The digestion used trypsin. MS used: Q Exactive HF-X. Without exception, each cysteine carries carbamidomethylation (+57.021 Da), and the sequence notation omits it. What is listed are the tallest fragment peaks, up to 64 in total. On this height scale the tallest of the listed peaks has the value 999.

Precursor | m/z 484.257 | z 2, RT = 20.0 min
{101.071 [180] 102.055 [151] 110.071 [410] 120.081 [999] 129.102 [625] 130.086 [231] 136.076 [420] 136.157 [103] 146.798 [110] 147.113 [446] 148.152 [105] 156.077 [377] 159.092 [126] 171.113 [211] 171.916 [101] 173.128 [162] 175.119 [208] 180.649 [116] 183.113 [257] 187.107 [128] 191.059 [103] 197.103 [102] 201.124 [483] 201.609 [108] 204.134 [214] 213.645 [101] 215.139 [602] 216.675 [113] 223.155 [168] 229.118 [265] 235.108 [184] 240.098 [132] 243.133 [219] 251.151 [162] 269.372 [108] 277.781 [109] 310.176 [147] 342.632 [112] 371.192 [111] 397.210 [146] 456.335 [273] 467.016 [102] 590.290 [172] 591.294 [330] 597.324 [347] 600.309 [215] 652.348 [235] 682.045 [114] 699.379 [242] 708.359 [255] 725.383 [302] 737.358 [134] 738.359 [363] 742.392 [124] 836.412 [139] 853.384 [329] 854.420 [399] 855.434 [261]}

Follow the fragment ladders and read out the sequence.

The precursor at m/z 484.257 with charge 2+ has a neutral mass of 966.499 Da.

Reading from the C-terminal end, the y series starts at water plus a proton (19.018):
y1 147.113: +128.095 = K
y2 310.176: +163.063 = Y
y3 397.210: +87.034 = S
y5 597.324: +200.114 = possibly L/I + S, or T + V (order not shown)
y6 725.383: +128.059 = Q
y7 854.420: +129.037 = E
Last y ion to whole peptide (MH+): 113.09 = L/I

From the N-terminus, the b series, with one proton (1.007) as its origin:
b2 243.133: +242.126 = possibly E + L/I, or K + N (order not shown)
b3 371.192: +128.059 = Q

Result: LEQ(200.114 Da)SYK, incomplete where a mass is shown. Mass does not tell L from I, so L stands for either.

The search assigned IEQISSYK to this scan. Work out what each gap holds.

Gap 200.114 -> IS (200.116)
Calculated mass 966.502 Da; observed 966.499 Da.

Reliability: 99%
Annotation:
101.071  Imm-Q
102.055  Imm-E
129.102  y1-H2O
130.086  y1-NH3
136.076  Imm-Y
147.113  y1
215.139  a2
243.133  b2
310.176  y2
371.192  b3
397.210  y3
597.324  y5
708.359  y6-NH3
725.383  y6
836.412  y7-H2O
854.420  y7